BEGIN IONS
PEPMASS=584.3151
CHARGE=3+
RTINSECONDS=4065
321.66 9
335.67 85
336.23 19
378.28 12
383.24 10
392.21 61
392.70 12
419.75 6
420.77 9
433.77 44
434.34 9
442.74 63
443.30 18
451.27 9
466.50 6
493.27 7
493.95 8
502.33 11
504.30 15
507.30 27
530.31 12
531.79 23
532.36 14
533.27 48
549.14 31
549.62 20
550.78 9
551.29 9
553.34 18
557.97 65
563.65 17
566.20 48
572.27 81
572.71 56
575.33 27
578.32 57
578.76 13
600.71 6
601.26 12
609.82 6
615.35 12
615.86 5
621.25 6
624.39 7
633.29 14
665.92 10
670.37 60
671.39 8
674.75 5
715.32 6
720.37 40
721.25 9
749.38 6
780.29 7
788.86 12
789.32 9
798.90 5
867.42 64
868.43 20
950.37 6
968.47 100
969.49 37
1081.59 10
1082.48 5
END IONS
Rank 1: [+304.2071]-IDHLTFSETVER, probability 0.99
Calculated monoisotopic mass: 1749.9222 Da
Mass error: +0.7 ppm
Matched intensity: 55%
Cleavages seen: 9 of 11
Protein: DNA primase (dnaG, A0A291Q7T4)
Protein's organism: Streptomyces formicae
Order not fixed by the main ion series: I1-D2, V10-E11
Ions assigned:
968.47	y8
335.67	b3(2+)
867.42	y7
442.74	b5(2+)
392.21	b4(2+)
670.37	b3
578.32	precursor-H2O(3+)
533.27	b2
720.37	y6
969.49	y8+i
507.30	b6-H2O(2+)
868.43	y7+i
504.30	y4
633.29	y5
532.36	y9-H2O(2+)
615.35	y5-H2O or b8-H2O(2+)
788.86	b11(2+)
665.92	b9-H2O(2+)
1081.59	y9
721.25	y6+i
434.34	y7(2+)
671.39	b3+i
624.39	b8(2+)
609.82	y10(2+)
715.32	b10-H2O(2+)
600.71	y10-H2O(2+)
950.37	y8-H2O
1082.48	y9+i
674.75	b9(2+)

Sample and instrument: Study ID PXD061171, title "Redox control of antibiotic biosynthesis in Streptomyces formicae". Organism(s): Streptomyces formicae. The proteins underwent trypsin digestion. Setup: Orbitrap Eclipse, CID. Fragments were measured at unit resolution, so match them within 0.5 m/z.